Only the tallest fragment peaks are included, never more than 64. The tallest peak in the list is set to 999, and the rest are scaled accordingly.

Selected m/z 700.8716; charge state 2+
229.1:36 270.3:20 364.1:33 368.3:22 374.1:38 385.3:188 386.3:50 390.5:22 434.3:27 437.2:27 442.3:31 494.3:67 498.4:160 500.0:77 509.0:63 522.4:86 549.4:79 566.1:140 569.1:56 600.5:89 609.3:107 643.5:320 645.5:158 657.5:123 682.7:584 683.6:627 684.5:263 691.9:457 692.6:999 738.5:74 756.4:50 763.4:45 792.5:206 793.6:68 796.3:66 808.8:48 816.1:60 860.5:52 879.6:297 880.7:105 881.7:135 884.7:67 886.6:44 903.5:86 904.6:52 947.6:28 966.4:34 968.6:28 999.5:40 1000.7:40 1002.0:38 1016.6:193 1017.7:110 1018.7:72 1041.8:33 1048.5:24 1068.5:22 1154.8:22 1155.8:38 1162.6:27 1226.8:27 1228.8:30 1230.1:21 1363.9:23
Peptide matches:
1. [+27.9949]-IENHSFFLPIR (85%)
Modified residues: formylation on the N-terminus; Precursor error: +2.7 ppm; Intensity explained: 35%; Bond coverage: 6 of 10; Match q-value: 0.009; Neutral mass: 1399.729 Da; Order not fixed by the main ion series: I1-E2, N3-H4, L8-I10
Ions assigned:
229.1 36 unknown
270.3 20 y2-H2O
364.1 33 unknown
368.3 22 unknown
374.1 38 unknown
385.3 188 y3 or b3
386.3 50 unknown
390.5 22 unknown
434.3 27 unknown
437.2 27 unknown
442.3 31 unknown
494.3 67 a4
498.4 160 y4
500.0 77 unknown
509.0 63 unknown
522.4 86 b4
549.4 79 unknown
566.1 140 y9^2
569.1 56 unknown
600.5 89 unknown
609.3 107 b5
643.5 320 unknown
645.5 158 y5
657.5 123 unknown
682.7 584 unknown
683.6 627 unknown
684.5 263 unknown
691.9 457 prec-H2O^2
692.6 999 unknown
738.5 74 b6-H2O
756.4 50 b6
763.4 45 unknown
792.5 206 y6
793.6 68 y6 isotope
796.3 66 unknown
808.8 48 unknown
816.1 60 unknown
860.5 52 unknown
879.6 297 y7
880.7 105 y7 isotope
881.7 135 unknown
884.7 67 unknown
886.6 44 unknown
903.5 86 b7
904.6 52 b7 isotope
947.6 28 unknown
966.4 34 unknown
968.6 28 unknown
999.5 40 unknown
1000.7 40 unknown
1002.0 38 unknown
1016.6 193 b8 or y8
1017.7 110 unknown
1018.7 72 unknown
1041.8 33 unknown
1048.5 24 unknown
1068.5 22 unknown
1154.8 22 unknown
1155.8 38 unknown
1162.6 27 unknown
1226.8 27 b10
1228.8 30 unknown
1230.1 21 unknown
1363.9 23 unknown

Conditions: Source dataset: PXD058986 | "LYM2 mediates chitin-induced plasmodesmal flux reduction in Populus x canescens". Organism: Populus tremula x Populus alba. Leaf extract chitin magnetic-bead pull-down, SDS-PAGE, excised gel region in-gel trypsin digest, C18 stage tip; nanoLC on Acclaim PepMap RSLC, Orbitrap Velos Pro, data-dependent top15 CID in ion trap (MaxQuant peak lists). Sample conditions: strain: INRA 717-1B4; material: leaf; extract: chitin bead affinity pull-down, SDS-PAGE gel slice in-gel tryptic digest. The proteins were cleaved with trypsin. What were the spectra measured on? LTQ Orbitrap Velos. The fragment scans are low resolution (about ±0.5 m/z).